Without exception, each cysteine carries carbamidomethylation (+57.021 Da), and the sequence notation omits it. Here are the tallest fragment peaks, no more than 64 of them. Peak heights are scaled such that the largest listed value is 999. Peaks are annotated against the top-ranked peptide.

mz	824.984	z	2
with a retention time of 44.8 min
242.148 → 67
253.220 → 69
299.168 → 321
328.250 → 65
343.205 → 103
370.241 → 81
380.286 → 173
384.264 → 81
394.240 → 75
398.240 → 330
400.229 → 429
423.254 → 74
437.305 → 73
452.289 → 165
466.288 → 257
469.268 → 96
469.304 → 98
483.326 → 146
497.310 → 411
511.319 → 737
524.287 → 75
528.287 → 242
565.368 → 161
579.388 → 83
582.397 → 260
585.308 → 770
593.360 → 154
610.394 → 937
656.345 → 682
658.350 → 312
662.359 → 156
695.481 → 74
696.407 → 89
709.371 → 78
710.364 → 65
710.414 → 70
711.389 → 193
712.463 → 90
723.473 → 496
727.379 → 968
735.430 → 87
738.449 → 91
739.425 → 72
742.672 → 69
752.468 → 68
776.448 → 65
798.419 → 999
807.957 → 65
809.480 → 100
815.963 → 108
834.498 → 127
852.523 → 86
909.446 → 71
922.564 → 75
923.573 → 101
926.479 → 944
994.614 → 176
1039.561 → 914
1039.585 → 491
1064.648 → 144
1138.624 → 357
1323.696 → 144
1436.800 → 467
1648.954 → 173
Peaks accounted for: 343.205 y3 | 400.229 y4 | 528.287 y5 | 585.308 y6 | 656.345 y7 | 727.379 y8 | 798.419 y9 | 926.479 y10 | 1039.561 y11 | 1138.624 y12 | 1323.696 y14 | 662.359 y14^2 | 1436.800 y15 | 511.319 b5 | 610.394 b6 | 723.473 b7 | 922.564 b9 | 1064.648 b11 | 710.364 y8-NH3 | 909.446 y10-NH3 | 593.360 b6-NH3 | 834.498 b8-NH3 | 483.326 a5 | 582.397 a6 | 695.481 a7 | 815.963 parent-H2O^2 | 1648.954 parent | 242.148 int LQ | 299.168 int LGQ | 398.240 int LGQV
Candidate peptides:
1. VILGQVLQAAAGQGPAR (prob. 0.90)
Modified residues: none; Matched intensity: 73%; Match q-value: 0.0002; Protein: Acetyl-CoA acetyltransferase (CCNA_00544, A0A0H3C5Q0); Position in protein: 51-67; Observed mass: 1647.953 Da; Order not fixed by the main ion series: V1-I2, G4-Q5, P15-R17

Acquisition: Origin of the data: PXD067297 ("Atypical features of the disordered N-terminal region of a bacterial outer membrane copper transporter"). Sample: Caulobacter vibrioides NA1000. Sample conditions: strain: NA1000; medium: PYE. Cleaved with trypsin. MS/MS acquired on timsTOF Pro.